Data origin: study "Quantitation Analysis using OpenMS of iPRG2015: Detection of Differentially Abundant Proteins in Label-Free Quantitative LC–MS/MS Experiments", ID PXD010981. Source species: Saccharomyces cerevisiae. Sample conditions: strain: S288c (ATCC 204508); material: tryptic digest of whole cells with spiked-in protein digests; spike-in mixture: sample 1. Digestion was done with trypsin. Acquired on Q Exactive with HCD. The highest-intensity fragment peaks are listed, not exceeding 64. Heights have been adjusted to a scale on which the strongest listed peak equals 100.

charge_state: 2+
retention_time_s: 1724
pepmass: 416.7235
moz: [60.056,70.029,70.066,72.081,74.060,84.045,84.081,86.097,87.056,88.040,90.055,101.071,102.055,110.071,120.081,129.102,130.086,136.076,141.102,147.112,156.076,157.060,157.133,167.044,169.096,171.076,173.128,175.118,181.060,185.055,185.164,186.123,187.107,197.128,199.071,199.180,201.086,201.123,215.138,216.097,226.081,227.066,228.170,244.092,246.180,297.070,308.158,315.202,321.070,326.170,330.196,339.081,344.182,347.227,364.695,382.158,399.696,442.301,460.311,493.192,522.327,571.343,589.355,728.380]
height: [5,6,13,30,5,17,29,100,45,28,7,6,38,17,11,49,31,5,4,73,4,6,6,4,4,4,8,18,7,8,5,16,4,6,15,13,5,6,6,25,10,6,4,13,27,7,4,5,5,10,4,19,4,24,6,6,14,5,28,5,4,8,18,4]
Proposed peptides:
#1 NEELTVK (confident)
Modified residues: none; Chemical formula: C35H61N9O14; Error: -1.6 ppm; Share of listed intensity explained: 67%; Backbone bonds with an ion: 5 of 6; Source protein: Tropomyosin-1 (TPM1, P17536); Location: 175-181; Measured neutral mass: 831.432 Da; Order taken from the database: N1-E2
Fragment assignments:
| m/z | ion |
|---|---|
| 72.081 | Imm-V |
| 74.060 | Imm-T |
| 84.045 | Imm-E-H2O |
| 84.081 | Imm-K-NH3 |
| 86.097 | Imm-L/I |
| 87.056 | a1 |
| 102.055 | Imm-E |
| 129.102 | y1-H2O |
| 130.086 | y1-NH3 |
| 147.112 | y1 |
| 173.128 | int TV-CO |
| 197.128 | int LT-H2O |
| 201.123 | int TV |
| 215.138 | int LT |
| 216.097 | a2 |
| 226.081 | b2-H2O |
| 227.066 | b2-NH3 |
| 228.170 | y2-H2O |
| 244.092 | b2 |
| 246.180 | y2 |
| 326.170 | int ELT-H2O |
| 344.182 | int ELT |
| 347.227 | y3 |
| 442.301 | y4-H2O |
| 460.311 | y4 |
| 571.343 | y5-H2O |
| 589.355 | y5 |